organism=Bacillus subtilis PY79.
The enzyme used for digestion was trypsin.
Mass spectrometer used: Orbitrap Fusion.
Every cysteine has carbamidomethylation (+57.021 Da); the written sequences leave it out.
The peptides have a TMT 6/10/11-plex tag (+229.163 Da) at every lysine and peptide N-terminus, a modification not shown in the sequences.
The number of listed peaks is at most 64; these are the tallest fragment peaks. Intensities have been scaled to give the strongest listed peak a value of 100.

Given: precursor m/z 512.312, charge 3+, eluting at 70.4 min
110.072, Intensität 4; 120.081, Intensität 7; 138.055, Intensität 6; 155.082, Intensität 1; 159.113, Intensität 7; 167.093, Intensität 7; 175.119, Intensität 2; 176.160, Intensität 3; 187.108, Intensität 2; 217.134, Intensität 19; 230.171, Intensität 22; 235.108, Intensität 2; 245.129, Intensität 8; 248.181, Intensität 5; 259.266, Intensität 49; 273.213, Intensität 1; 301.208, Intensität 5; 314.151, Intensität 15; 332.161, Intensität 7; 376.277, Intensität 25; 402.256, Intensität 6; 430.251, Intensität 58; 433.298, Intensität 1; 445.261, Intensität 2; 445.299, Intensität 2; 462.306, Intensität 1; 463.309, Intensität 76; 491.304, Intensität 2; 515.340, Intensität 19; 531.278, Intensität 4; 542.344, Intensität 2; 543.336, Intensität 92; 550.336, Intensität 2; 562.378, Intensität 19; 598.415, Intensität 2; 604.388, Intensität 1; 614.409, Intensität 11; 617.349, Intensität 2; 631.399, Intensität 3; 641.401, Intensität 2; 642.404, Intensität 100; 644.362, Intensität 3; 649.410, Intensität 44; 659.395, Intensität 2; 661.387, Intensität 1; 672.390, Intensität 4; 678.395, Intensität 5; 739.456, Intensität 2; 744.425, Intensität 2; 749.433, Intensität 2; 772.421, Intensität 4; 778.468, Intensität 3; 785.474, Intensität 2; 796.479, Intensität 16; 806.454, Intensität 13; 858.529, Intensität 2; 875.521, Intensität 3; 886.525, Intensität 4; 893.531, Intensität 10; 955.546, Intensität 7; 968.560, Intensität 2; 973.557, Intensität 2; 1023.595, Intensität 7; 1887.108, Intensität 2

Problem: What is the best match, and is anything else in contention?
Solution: AEIVPFSVSK, probability 99%

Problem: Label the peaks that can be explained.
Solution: 120.081 = imm(F), 159.113 = int SV-CO, 187.108 = int SV, 217.134 = int PF-CO, 230.171 = cleaved tag, 235.108 = int FS, 245.129 = int PF, 273.213 = a1, 301.208 = b1, 314.151 = int PFS-H2O, 332.161 = int PFS, 376.277 = y1, 402.256 = a2, 430.251 = b2, 445.299 = y2-H2O, 463.309 = y2, 515.340 = a3, 543.336 = b3, 562.378 = y3, 614.409 = a4, 631.399 = y4-H2O, 642.404 = b4, 649.410 = y4, 739.456 = b5, 778.468 = y5-H2O, 796.479 = y5, 858.529 = a6, 875.521 = y6-H2O, 886.525 = b6, 893.531 = y6, 955.546 = b7-H2O, 973.557 = b7